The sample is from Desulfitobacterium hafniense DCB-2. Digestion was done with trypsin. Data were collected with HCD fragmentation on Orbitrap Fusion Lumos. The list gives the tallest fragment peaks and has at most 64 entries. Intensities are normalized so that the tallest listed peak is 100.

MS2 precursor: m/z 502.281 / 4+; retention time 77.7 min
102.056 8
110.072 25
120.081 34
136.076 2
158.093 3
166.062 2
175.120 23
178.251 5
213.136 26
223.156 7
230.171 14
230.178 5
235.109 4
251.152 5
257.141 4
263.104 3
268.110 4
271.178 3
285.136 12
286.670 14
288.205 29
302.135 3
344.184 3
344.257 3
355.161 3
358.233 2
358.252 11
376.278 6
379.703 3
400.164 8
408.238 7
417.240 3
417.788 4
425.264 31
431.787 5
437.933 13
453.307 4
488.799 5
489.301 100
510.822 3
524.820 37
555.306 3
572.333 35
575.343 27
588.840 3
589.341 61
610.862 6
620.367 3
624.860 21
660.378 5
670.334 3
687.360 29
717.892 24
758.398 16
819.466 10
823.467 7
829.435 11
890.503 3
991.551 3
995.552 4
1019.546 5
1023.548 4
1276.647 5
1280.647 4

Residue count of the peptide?
Peptide length = 13 residues.

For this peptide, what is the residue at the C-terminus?
R (arginine).

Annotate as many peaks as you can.
175.120 y1
288.205 y2
425.264 y3
213.136 y3²⁺
572.333 y4
286.670 y4²⁺
687.360 y5
344.184 y5²⁺
758.398 y6
379.703 y6²⁺
829.435 y7
358.233 b1
358.252 b2²⁺
431.787 b3²⁺
489.301 b4²⁺
524.820 b5²⁺
589.341 b6²⁺
624.860 b7²⁺
660.378 b8²⁺
717.892 b9²⁺
158.093 y1-NH3
271.178 y2-NH3
408.238 y3-NH3
555.306 y4-NH3
670.334 y5-NH3
223.156 HI-CO internal
235.109 FD-CO internal
251.152 HI internal
257.141 FH-CO internal
263.104 FD internal
285.136 FH internal
400.164 DFH internal
620.367 K(+229.16)FD internal
102.056 imm. E
110.072 imm. H
120.081 imm. F
230.171 whole tag

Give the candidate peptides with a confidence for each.
- (+229.16)-QK(+229.16)FDAEAADFHIR, probability 99%